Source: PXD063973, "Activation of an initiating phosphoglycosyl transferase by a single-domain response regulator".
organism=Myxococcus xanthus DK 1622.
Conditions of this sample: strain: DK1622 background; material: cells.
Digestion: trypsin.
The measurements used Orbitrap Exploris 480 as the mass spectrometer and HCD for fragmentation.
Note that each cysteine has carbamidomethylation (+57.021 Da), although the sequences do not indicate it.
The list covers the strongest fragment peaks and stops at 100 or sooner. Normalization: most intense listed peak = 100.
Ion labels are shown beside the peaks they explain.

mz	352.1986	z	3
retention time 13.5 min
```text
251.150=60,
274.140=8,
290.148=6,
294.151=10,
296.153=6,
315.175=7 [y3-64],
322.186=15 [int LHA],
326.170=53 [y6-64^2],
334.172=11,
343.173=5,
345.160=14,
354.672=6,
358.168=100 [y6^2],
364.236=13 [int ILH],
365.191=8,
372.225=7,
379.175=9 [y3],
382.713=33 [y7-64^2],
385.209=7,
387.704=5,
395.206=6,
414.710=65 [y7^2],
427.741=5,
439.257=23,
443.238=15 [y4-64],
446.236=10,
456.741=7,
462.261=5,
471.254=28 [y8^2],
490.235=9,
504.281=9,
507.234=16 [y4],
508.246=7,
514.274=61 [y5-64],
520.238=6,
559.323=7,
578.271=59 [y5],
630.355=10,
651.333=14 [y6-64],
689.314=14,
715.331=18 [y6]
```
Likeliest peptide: LILHAQGM(ox)R
Match confidence: 99%
Mods: oxidation on M8 | Molecular formula: C45H79N15O12S | Calculated monoisotopic mass: 1053.5753 Da | Precursor error: -1.3 ppm | Intensity explained: 65% | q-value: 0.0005 | Protein match: Inositol-1-monophosphatase (suhB, Q1DB15) | Residues: 177-185 | Organism: Myxococcus xanthus | Neutral mass: 1053.574 Da | Order not fixed by the main ion series: G7-R9